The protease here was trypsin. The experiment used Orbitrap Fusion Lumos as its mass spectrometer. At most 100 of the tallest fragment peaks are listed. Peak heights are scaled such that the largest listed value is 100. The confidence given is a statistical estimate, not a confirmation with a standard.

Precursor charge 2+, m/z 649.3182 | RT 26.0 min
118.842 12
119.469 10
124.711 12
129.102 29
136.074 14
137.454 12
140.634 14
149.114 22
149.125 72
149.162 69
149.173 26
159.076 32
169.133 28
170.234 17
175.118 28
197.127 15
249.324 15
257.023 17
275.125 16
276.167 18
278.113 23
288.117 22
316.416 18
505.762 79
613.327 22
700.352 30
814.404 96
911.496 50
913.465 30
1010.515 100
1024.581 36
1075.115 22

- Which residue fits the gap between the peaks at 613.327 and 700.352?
  The residue matching the gap of 87.025 is serine (S), residue mass 87.032.

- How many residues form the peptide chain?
  It has 12 residues.

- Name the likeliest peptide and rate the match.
  TGEPVNSGHMIR, 99%

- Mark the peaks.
  159.08 b2 | 169.13 int(PV-CO) | 175.12 y1 | 197.13 int(PV) | 288.12 b3 | 505.76 y9++ | 613.33 y5 | 700.35 y6 | 814.40 y7 | 913.47 y8 | 1010.52 y9

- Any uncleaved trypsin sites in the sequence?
  None present.

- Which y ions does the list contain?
  y1, y5, y6, y7, y8 and y9.

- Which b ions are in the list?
  b2 and b3.

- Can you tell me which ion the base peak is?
  m/z 1010.515, ion y9, the last 9 residues (PVNSGHMIR), charge 1+.